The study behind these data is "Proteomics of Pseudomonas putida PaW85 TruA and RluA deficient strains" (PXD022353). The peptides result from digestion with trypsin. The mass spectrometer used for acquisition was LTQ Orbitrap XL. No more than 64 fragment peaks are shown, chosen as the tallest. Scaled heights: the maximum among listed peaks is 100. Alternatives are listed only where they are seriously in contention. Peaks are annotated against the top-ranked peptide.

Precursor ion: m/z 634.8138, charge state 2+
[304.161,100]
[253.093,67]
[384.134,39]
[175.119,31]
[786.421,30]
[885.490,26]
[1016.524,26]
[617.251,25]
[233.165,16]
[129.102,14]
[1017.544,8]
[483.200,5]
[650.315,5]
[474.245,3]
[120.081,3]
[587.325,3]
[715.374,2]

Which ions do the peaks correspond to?
175.119 [y1 +R] | 474.245 [y4 +ANN] | 587.325 [y5 +I] | 786.421 [y7 +AQ] | 885.490 [y8 +V] | 1016.524 [y9 +M] | 253.093 [b2 +DH] | 384.134 [b3 +M] | 483.200 [b4 +V]

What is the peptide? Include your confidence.
1. DHMVAQIANNR | secure, 99%

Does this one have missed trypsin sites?
Missed sites: 0.